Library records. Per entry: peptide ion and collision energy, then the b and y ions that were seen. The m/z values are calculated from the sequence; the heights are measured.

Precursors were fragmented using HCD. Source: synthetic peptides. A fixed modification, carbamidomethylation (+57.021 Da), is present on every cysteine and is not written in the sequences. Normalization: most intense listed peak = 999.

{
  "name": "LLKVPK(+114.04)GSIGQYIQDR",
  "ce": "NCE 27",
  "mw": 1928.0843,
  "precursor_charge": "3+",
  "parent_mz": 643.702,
  "ms2": {"175.119": [140, "y1"], "227.175": [220, "b2"], "266.148": [30, "y4^2+"], "290.146": [20, "y2"], "347.680": [20, "y5^2+"], "355.270": [50, "b3"], "418.204": [120, "y3"], "454.339": [250, "b4"], "496.762": [30, "y8^2+"], "525.837": [50, "b9^2+"], "531.289": [180, "y4"], "618.377": [30, "b11^2+"], "689.857": [30, "y11^2+"], "694.352": [290, "y5"], "699.909": [30, "b12^2+"], "738.384": [999, "y12^2+"], "787.918": [290, "y13^2+"], "822.410": [120, "y6"], "850.551": [30, "b7"], "879.432": [509, "y7"], "937.583": [50, "b8"], "992.516": [70, "y8"], "1050.667": [30, "b9"], "1136.569": [80, "y10"]}
}

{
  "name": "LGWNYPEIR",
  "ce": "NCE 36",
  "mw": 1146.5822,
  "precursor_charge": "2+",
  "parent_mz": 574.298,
  "ms2": {"171.113": [70, "b2"], "175.119": [230, "y1"], "257.653": [30, "y4^2+"], "288.203": [509, "y2"], "339.184": [10, "y5^2+"], "357.192": [50, "b3"], "417.246": [60, "y3"], "471.235": [50, "b4"], "514.298": [999, "y4"], "634.298": [20, "b5"], "677.362": [490, "y5"], "791.405": [769, "y6"], "977.484": [110, "y7"], "1034.505": [430, "y8"]}
}

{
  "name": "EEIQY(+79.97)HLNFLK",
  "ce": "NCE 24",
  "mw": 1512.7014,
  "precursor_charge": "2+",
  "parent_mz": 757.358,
  "ms2": {"147.113": [300, "y1"], "259.092": [290, "b2"], "260.197": [160, "y2"], "372.177": [130, "b3"], "407.265": [160, "y3"], "500.235": [30, "b4"], "507.744": [30, "y7^2+"], "521.308": [210, "y4"], "571.773": [410, "y8^2+"], "627.763": [130, "b9^2+"], "628.315": [999, "y9^2+"], "634.392": [130, "y5"], "684.305": [90, "b10^2+"], "692.837": [210, "y10^2+"], "743.265": [30, "b5"], "771.451": [300, "y6"], "880.324": [40, "b6"], "993.408": [110, "b7"], "1014.481": [360, "y7"], "1107.451": [40, "b8"], "1142.539": [300, "y8"], "1254.519": [190, "b9"], "1255.624": [110, "y9"], "1367.603": [240, "b10"]}
}

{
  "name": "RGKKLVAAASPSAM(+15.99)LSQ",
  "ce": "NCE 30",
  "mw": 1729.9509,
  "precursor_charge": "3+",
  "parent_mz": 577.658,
  "ms2": {"147.076": [559, "y1"], "234.108": [519, "y2"], "341.740": [70, "b6^2+"], "347.193": [50, "y3"], "377.258": [70, "b7^2+"], "412.777": [80, "b8^2+"], "448.295": [110, "b9^2+"], "470.320": [10, "b4"], "491.811": [200, "b10^2+"], "540.338": [40, "b11^2+"], "583.404": [10, "b5"], "583.854": [140, "b12^2+"], "619.372": [879, "b13^2+"], "682.472": [40, "b6"], "692.890": [999, "b14^2+"], "749.432": [240, "b15^2+"], "753.509": [20, "b7"], "792.948": [210, "b16^2+"], "824.547": [20, "b8"], "895.584": [60, "b9"], "982.616": [80, "b10"], "1237.738": [20, "b13"]}
}

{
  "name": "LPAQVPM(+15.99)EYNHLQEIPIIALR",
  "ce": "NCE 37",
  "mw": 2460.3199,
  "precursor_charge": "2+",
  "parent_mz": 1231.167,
  "ms2": {"175.119": [338, "y1"], "211.144": [338, "b2"], "282.181": [183, "b3"], "288.203": [84, "y2"], "359.240": [197, "y3"], "410.240": [886, "b4"], "472.324": [127, "y4"], "509.308": [225, "b5"], "585.408": [42, "y5"], "651.898": [42, "y11^2+"], "682.461": [999, "y6"], "795.545": [478, "y7"], "924.588": [239, "y8"], "977.017": [98, "y16^2+"], "1052.646": [436, "y9"], "1165.730": [380, "y10"], "1302.789": [267, "y11"], "1416.832": [197, "y12"], "1579.896": [113, "y13"], "1708.938": [56, "y14"], "1953.026": [42, "y16"]}
}

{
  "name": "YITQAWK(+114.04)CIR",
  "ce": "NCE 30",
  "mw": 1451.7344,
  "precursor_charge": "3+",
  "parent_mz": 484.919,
  "ms2": {"175.119": [220, "y1"], "277.155": [220, "b2"], "288.203": [120, "y2"], "345.689": [90, "y4^2+"], "378.202": [30, "b3"], "438.729": [160, "y5^2+"], "448.234": [609, "y3"], "474.248": [130, "y6^2+"], "538.277": [70, "y7^2+"], "577.298": [50, "b5"], "588.801": [410, "y8^2+"], "645.343": [60, "y9^2+"], "690.372": [649, "y4"], "876.451": [609, "y5"], "947.488": [999, "y6"], "1075.547": [100, "y7"]}
}

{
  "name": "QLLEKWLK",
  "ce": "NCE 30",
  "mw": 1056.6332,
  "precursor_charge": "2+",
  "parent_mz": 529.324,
  "ms2": {"147.113": [999, "y1"], "242.150": [50, "b2"], "260.197": [400, "y2"], "355.234": [50, "b3"], "399.729": [40, "b6^2+"], "446.276": [529, "y3"], "456.271": [220, "b7^2+"], "484.277": [90, "b4"], "612.372": [350, "b5"], "798.451": [569, "b6"], "816.498": [20, "y6"], "911.535": [689, "b7"]}
}

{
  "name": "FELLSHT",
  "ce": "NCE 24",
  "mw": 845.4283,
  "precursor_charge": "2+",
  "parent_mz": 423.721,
  "ms2": {"257.124": [100, "y2"], "277.118": [699, "b2"], "344.156": [170, "y3"], "350.187": [40, "y6^2+"], "390.202": [70, "b3"], "457.241": [220, "y4"], "570.325": [999, "y5"], "699.367": [260, "y6"]}
}

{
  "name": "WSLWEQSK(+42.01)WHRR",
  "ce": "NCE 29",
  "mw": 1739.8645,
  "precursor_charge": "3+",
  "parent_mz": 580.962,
  "ms2": {"175.119": [30, "y1"], "274.119": [70, "b2"], "456.252": [50, "y6^2+"], "520.281": [160, "y7^2+"], "584.802": [350, "y8^2+"], "677.842": [719, "y9^2+"], "734.384": [739, "y10^2+"], "777.900": [999, "y11^2+"]}
}

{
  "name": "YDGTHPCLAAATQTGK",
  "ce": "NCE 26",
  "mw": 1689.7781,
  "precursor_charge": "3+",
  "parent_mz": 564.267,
  "ms2": {"147.113": [30, "y1"], "204.134": [50, "y2"], "267.648": [20, "y5^2+"], "279.098": [210, "b2"], "303.166": [20, "y6^2+"], "305.182": [60, "y3"], "338.685": [10, "y7^2+"], "416.158": [40, "b7^2+"], "433.241": [60, "y4"], "472.700": [90, "b8^2+"], "508.219": [80, "b9^2+"], "534.288": [170, "y5"], "543.737": [70, "b10^2+"], "559.287": [250, "y11^2+"], "574.226": [60, "b5"], "605.325": [290, "y6"], "627.817": [40, "y12^2+"], "676.362": [400, "y7"], "706.851": [999, "y14^2+"], "747.400": [220, "y8"], "764.365": [939, "y15^2+"], "831.309": [60, "b7"], "860.484": [50, "y9"], "944.393": [90, "b8"], "1015.430": [80, "b9"], "1020.514": [20, "y10"], "1086.467": [30, "b10"], "1117.567": [120, "y11"], "1157.504": [20, "b11"]}
}

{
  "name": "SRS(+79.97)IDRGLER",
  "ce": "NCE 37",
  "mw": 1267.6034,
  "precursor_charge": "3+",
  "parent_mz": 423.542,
  "ms2": {"175.119": [809, "y1"], "209.126": [30, "y3^2+"], "244.140": [170, "b2"], "304.162": [340, "y2"], "315.688": [999, "y5^2+"], "373.201": [210, "y6^2+"], "398.179": [40, "b6^2+"], "411.139": [40, "b3"], "417.246": [230, "y3"], "426.690": [40, "b7^2+"], "429.743": [320, "y7^2+"], "474.267": [989, "y4"], "639.250": [30, "b5"]}
}